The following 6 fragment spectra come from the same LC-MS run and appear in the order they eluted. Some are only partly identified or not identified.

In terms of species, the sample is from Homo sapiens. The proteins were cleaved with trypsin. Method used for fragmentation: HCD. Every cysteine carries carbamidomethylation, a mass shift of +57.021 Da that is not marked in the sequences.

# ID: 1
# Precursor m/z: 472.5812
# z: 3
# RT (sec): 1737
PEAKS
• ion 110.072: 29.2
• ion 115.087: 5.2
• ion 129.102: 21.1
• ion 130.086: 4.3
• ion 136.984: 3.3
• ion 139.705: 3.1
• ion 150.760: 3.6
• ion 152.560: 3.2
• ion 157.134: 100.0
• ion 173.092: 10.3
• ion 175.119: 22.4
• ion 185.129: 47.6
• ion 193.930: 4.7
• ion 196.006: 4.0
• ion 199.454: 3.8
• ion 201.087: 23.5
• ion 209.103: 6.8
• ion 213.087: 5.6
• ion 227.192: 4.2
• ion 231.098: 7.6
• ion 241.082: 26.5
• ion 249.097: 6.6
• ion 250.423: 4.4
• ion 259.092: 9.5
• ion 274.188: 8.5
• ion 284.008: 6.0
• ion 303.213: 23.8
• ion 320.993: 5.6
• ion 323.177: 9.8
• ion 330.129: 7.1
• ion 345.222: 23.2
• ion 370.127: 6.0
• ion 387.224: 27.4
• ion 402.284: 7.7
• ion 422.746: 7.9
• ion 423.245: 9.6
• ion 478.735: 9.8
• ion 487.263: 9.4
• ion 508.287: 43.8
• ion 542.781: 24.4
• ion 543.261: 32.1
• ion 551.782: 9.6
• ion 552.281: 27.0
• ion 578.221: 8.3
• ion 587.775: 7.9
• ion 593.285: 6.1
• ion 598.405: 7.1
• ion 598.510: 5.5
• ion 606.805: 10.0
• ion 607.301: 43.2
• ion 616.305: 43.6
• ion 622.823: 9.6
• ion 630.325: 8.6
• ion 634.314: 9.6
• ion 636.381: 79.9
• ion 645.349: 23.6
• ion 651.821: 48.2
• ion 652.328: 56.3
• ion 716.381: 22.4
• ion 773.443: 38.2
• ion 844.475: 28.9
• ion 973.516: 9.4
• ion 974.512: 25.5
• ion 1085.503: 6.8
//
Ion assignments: none
Candidates, best first: unassigned

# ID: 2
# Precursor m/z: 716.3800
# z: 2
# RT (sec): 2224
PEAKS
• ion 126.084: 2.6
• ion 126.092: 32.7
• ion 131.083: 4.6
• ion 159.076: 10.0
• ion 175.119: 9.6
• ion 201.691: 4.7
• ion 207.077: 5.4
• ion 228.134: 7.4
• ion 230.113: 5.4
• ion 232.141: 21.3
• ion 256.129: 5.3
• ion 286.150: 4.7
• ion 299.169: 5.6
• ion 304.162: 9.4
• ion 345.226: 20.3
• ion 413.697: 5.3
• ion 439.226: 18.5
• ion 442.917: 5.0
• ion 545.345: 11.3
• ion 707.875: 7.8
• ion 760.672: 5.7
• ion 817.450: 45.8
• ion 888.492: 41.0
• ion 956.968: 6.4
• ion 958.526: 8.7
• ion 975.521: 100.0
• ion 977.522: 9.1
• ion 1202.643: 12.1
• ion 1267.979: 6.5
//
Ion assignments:
y1 +R: 175.119
y2 +G: 232.141
y3 +L: 345.226
y5 +SI: 545.345
y8 +TGN: 817.450
y9 +A: 888.492
y10 +S: 975.521
b5-H2O: 439.226
precursor-NH3++: 707.875
internal SA-CO: 131.083
internal SA: 159.076
internal ATG: 230.113
Candidates, best first:
1) (ac)-TGAGKSATGNSILGR	likely
2) TGAGK(ac)SATGNSILGR	unlikely
The peaks do not settle the modification site.

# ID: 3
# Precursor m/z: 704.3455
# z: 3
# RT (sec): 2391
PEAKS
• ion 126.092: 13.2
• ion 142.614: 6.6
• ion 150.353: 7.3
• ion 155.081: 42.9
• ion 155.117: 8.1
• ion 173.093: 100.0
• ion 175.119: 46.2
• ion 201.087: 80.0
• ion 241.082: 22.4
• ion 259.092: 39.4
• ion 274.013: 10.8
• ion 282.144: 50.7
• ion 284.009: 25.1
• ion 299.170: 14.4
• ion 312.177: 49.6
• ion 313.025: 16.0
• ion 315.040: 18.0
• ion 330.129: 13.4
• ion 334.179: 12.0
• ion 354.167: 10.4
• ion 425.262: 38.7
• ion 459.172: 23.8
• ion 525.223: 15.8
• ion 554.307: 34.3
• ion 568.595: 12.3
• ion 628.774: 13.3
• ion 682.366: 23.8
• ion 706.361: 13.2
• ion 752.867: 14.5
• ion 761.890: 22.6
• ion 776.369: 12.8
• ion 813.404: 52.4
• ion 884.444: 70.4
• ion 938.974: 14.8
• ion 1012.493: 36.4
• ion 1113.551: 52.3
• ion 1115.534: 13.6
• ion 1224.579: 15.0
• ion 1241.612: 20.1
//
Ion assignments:
y1 +R: 175.119
y2 +H: 312.177
y3 +L: 425.262
y4 +E: 554.307
y5 +Q: 682.366
y6 +M: 813.404
y7 +A: 884.444
y8 +Q: 1012.493
y9 +T: 1113.551
y10 +Q: 1241.612
y11++ +K(ac): 706.361
b2 +AE: 201.087
b3 +E: 330.129
b4 +E: 459.172
y10-NH3: 1224.579
a2: 173.093
internal EE-H2O: 241.082
internal EE: 259.092
internal QK(ac): 299.170
imm(K(ac)-NH3): 126.092
Candidates, best first:
1) AEEEIQK(ac)QTQAMQELHR	confident

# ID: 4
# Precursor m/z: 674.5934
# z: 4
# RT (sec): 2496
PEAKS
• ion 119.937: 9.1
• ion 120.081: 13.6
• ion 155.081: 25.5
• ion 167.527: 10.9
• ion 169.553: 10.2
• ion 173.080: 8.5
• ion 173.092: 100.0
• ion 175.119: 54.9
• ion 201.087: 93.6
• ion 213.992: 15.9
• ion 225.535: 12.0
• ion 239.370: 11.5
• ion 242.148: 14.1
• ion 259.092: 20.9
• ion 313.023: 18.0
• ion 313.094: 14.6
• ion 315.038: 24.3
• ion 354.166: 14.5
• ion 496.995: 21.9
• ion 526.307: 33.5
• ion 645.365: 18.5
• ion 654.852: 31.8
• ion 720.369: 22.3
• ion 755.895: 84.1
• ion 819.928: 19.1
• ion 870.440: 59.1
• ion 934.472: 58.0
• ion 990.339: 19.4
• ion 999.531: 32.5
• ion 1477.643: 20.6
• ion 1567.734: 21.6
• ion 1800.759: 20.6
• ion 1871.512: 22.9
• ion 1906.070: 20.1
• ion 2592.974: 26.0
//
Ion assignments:
y1 +R: 175.119
y5: 645.365
y8++ +LHR: 526.307
y10++ +QE: 654.852
y11++ +M: 720.369
y12++ +A: 755.895
y13++ +Q: 819.928
y14++ +T: 870.440
y15++ +Q: 934.472
b2 +AE: 201.087
a2: 173.092
internal IQ: 242.148
internal EE: 259.092
Candidates, best first:
1) AEEEIQKQTQAMQELHRVELER	probable

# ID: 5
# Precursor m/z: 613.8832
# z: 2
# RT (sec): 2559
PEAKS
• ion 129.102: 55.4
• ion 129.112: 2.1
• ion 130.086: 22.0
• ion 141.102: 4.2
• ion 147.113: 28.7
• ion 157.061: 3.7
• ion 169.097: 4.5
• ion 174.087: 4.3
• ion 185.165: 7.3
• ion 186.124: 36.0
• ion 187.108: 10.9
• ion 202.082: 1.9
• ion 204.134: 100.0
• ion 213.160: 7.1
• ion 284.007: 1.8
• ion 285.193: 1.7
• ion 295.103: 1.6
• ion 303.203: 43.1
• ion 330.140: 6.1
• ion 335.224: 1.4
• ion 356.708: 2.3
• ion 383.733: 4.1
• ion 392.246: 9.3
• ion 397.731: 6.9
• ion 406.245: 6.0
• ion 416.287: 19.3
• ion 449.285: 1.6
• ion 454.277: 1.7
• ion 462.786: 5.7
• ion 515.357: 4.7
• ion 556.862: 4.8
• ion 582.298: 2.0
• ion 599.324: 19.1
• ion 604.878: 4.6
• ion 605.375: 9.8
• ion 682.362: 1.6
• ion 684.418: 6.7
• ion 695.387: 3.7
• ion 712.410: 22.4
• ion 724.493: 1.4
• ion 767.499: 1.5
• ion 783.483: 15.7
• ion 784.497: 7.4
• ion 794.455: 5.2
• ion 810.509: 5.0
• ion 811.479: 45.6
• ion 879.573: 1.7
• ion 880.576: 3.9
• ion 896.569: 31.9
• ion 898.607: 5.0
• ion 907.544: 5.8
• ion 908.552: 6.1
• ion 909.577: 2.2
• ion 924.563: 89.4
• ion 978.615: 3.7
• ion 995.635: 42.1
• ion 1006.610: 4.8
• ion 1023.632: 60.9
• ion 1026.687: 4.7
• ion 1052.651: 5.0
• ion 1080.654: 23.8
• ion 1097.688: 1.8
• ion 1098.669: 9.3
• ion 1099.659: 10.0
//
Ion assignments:
y1 +K: 147.113
y2 +G: 204.134
y3 +V: 303.203
y4 +L: 416.287
y5 +V: 515.357
y10++: 556.862
b2 +NS: 202.082
b3 +Q: 330.140
b5 +LR: 599.324
b6 +I: 712.410
b6++: 356.708
b7 +V: 811.479
b7++: 406.245
b8 +L: 924.563
b8++: 462.786
b9 +V: 1023.632
b10 +G: 1080.654
y1-H2O: 129.102
y1-NH3: 130.086
y2-H2O: 186.124
y2-NH3: 187.108
y3-H2O: 285.193
b5-NH3: 582.298
b6-NH3: 695.387
b7-NH3: 794.455
b7-NH3++: 397.731
b8-NH3: 907.544
b9-NH3: 1006.610
a2: 174.087
a6: 684.418
a7: 783.483
a8: 896.569
a9: 995.635
a10: 1052.651
precursor-H2O++: 604.878
precursor-NH3++: 605.375
internal IV-CO: 185.165
internal IV: 213.160
imm(R): 129.112
b8-NH3 13C: 908.552
Candidates, best first:
1) NSQLRIVLVGK	probable
2) NSQRLIVLVGK	unlikely
Two adjacent residues could be the other way round.

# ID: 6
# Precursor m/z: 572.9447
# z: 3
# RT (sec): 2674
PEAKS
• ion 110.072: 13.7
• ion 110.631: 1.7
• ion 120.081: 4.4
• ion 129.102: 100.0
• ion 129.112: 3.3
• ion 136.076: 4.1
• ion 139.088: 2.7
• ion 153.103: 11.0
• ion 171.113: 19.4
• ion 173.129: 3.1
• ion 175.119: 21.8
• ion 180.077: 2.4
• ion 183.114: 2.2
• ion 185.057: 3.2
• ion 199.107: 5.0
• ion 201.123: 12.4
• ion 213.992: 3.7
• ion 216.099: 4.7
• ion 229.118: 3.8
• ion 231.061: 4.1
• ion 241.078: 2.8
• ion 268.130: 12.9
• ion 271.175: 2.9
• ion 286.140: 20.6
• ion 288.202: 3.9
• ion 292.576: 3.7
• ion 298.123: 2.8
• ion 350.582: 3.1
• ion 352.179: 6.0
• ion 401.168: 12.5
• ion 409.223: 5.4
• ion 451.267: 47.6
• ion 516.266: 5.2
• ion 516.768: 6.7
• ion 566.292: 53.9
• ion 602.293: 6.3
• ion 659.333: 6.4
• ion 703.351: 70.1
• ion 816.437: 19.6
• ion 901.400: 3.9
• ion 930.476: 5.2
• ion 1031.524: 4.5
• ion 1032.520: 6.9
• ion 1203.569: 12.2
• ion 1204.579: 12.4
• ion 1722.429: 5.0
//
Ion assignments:
y1 +R: 175.119
y2 +L: 288.202
y3 +Y: 451.267
y4 +D: 566.292
y5 +H: 703.351
y5++: 352.179
y6 +L: 816.437
y7 +N: 930.476
y8 +T: 1031.524
y8++: 516.266
y10 +GD: 1203.569
y10++: 602.293
b1 +(ac)-K: 171.113
b2 +D: 286.140
b3 +D: 401.168
b8: 901.400
y2-NH3: 271.175
b2-H2O: 268.130
internal DL-CO: 201.123
internal TN: 216.099
internal DL: 229.118
internal DD: 231.061
imm(H): 110.072
imm(R): 129.112
imm(Y): 136.076
y8++ 13C: 516.768
y10 13C: 1204.579
Candidates, best first:
1) (ac)-KDDLGDTNLHDYLR	confident